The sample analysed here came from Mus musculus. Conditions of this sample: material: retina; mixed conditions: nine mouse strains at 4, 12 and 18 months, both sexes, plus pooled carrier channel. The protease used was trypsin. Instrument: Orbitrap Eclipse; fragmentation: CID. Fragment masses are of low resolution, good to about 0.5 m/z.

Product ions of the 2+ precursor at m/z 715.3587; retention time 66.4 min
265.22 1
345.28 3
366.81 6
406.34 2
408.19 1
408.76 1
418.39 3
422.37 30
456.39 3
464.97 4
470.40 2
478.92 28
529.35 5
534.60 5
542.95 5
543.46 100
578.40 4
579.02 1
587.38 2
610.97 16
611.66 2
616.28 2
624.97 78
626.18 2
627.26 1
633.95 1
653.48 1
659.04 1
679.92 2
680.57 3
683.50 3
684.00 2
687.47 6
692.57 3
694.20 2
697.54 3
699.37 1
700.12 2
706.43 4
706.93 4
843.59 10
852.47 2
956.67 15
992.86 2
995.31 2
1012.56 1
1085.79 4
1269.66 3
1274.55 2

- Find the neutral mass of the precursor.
  1428.703 Da, the result of (m/z minus 1.00728) times 2.

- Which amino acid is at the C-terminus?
  Tyrosine, Y.

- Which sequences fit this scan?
  (tmtpro)-IC(cam)HQIEYY
Est. probability: 0.99

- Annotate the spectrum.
  345.28 (y2) | 418.39 (b1) | 422.37 (b4++) | 456.39 (y3-H2O) | 478.92 (b5++) | 543.46 (b6++) | 578.40 (b2) | 624.97 (b7++) | 687.47 (a3) | 697.54 (b3-H2O) | 706.43 (precursor-H2O++) | 843.59 (b4) | 852.47 (y6) | 956.67 (b5) | 1085.79 (b6)

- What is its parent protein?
  Lupus La protein homolog (Ssb, P32067), residues 17 to 24.

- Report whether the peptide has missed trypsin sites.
  No.

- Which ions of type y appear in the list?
  y2 and y6.